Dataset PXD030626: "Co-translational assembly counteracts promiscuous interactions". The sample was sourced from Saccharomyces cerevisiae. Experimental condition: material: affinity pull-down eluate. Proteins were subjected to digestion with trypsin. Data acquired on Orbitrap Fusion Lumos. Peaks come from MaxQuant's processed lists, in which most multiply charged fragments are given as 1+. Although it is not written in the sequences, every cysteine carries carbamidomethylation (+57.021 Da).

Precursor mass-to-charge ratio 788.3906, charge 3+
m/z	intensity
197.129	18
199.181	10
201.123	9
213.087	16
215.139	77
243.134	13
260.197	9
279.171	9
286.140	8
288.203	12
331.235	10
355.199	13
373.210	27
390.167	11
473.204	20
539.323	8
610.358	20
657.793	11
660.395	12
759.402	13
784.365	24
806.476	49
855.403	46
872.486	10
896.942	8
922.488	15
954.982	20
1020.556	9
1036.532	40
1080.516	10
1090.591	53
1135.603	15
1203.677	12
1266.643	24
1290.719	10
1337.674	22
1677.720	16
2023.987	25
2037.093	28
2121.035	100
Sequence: ELPDSLFSHAMVNDFTDLAIK
P(correct): 99%
PTMs: none | Calculated mass: 2362.1515 Da | Mass error: -0.6 ppm | Explained intensity: 47% | Cleavages seen: 11 of 20 | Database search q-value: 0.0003 | Source protein: GTPase-activating protein BEM2/IPL2 (BEM2, P39960) | Neutral mass: 2362.150 Da | Order not fixed by the main ion series: E1-L2, S5-H9, D14-F15, T16-L18, I20-K21
Peak annotations:
* 260.20 = y2+ +IK
* 331.24 = y3+ +A
* 660.40 = y6+ +TDL
* 922.49 = y8+ +DF
* 1036.53 = y9+ +N
* 1135.60 = y10+ +V
* 1266.64 = y11+ +M
* 1337.67 = y12+ +A
* 954.98 = y17++
* 2023.99 = y18+ +D
* 2121.04 = y19+ +P
* 243.13 = b2+ +EL
* 215.14 = a2+
* 201.12 = int SL
* 213.09 = int PD